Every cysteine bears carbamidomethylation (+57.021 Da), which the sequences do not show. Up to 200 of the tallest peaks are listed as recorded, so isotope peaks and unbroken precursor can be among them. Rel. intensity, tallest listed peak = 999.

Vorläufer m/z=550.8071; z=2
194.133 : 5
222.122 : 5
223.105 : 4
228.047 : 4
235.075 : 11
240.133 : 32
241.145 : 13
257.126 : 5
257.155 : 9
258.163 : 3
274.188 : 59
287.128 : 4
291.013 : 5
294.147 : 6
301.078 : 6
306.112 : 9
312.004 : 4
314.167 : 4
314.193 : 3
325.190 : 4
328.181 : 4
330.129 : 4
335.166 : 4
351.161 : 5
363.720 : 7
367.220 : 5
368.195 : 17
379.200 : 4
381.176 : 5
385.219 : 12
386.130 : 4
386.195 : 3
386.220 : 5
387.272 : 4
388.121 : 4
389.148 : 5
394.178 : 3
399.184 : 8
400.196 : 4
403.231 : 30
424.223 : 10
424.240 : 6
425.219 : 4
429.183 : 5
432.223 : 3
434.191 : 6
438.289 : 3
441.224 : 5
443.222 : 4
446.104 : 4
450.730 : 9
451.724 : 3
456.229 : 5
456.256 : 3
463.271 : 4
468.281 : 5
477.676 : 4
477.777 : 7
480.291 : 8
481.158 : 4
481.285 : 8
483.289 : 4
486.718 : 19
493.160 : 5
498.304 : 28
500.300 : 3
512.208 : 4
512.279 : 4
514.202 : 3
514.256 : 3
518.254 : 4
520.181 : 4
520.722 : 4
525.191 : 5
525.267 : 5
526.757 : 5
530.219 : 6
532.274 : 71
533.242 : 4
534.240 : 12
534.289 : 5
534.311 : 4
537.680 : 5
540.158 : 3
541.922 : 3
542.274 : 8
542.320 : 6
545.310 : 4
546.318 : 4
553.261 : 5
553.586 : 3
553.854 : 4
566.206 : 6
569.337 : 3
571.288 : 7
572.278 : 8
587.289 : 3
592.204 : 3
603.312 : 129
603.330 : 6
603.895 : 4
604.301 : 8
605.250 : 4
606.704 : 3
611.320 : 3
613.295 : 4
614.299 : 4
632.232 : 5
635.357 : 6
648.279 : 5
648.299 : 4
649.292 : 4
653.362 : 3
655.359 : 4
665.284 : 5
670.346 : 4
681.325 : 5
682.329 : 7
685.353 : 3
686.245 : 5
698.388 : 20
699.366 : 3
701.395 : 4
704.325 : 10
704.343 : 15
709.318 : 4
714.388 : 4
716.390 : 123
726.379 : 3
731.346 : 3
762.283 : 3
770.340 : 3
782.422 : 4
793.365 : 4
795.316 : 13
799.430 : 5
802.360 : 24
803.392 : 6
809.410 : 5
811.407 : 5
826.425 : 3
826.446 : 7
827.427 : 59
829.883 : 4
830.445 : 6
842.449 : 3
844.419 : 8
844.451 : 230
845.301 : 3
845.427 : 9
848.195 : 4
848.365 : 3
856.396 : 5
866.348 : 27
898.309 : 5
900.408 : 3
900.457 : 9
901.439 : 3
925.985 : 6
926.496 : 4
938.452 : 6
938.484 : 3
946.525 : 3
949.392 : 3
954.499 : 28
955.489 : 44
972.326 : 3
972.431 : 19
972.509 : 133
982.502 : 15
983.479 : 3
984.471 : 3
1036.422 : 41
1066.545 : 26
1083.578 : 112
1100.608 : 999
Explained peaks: 274.188: y2, 403.231: y3, 532.274: y4, 603.312: y5, 716.390: y6, 844.451: y7, 972.509: y8, 385.219: b3, 498.304: b4, 569.337: b5, 698.388: b6, 827.427: b7, 514.256: y4-H2O, 699.366: y6-NH3, 826.446: y7-H2O, 954.499: y8-H2O, 955.489: y8-NH3, 240.133: b2-NH3, 368.195: b3-NH3, 480.291: b4-H2O, 481.285: b4-NH3, 241.145: b4-NH3^2, 809.410: b7-H2O, 799.430: a7, 1100.608: p, 257.126: int(QQ), 330.129: int(AEE), 386.220: b3 13C
Peptide call: KQQLAEEVR, probability 99%
Modifications: none; Molecular formula: C46H81N15O16; Precursor mass error: +1.0 ppm; Intensity explained: 68%; Bonds covered: 7 of 8; From protein: Metallo-beta-lactamase protein (CCNA_00854, A0A0H3C7Z2); Residues: 230-238; Taxon: Caulobacter vibrioides; Measured neutral mass: 1099.600 Da; Order not fixed by the main ion series: V8-R9

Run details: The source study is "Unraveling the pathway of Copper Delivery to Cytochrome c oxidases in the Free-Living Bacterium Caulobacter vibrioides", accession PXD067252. This sample is of Caulobacter vibrioides NA1000 origin. Sample details: strain: NA1000; material: whole cells. Digested with trypsin. The instrument in this experiment was timsTOF Pro.